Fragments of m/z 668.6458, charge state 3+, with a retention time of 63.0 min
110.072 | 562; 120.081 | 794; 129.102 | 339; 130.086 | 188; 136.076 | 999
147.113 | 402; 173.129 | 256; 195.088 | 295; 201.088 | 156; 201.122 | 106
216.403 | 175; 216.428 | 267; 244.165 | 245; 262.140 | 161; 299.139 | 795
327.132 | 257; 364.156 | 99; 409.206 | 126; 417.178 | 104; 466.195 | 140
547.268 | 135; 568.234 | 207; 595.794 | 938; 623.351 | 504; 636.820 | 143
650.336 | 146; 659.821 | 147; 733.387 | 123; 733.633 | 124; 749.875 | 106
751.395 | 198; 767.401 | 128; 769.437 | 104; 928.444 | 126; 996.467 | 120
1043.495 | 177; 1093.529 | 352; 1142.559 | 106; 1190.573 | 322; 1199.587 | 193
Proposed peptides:
* YYAELCAPPGNSDPEHLK (highly likely)
Molecular formula: C89H130N22O29S
Explained intensity: 59%
Cleavages seen: 6 of 17
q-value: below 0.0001
Organism: Mus musculus
Residues the ladder does not order: A3-A7, G10-D13, P14-L17
Matched peaks:
H immonium 110.07
y1-H2O+ 129.10
y1-NH3+ 130.09
Y immonium 136.08
y1+ 147.11
int(AE) 201.09
a2+ 299.14
b2+ 327.13
int(AELC) 417.18
y10++ 547.27
int(PPGNSD) 568.23
y11++ 595.79
y5+ 623.35
y9+ 996.47
y10+ 1093.53
y11+ 1190.57

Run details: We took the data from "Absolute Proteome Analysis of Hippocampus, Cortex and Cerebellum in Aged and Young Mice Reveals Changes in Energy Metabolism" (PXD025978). Sample origin: Mus musculus. Protease for the digest: trypsin. Instrument: Q Exactive HF (fragmentation by HCD).